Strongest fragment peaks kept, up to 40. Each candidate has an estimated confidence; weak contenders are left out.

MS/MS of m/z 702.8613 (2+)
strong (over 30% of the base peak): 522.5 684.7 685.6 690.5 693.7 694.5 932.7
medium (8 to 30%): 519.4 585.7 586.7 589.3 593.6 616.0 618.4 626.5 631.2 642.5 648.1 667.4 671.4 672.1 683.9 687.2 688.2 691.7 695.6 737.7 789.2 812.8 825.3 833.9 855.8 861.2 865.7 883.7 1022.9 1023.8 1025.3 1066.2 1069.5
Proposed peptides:
  SFFSELTASLFR | fairly high, 90%
Chemical formula: C66H97N15O19; Matched intensity: 9%; Neutral mass: 1403.708 Da; Order not shown by the fragments: S1-T7, S9-R12
Matched peaks:
y4 522.5
y5 593.6
b8 883.7
b8-18 865.7

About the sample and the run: The sample was obtained from Selaginella moellendorffii. Proteins were proteolysed with trypsin. Spectra were acquired on Orbitrap Fusion Lumos. Fragments were measured at unit resolution, so match them within 0.5 m/z.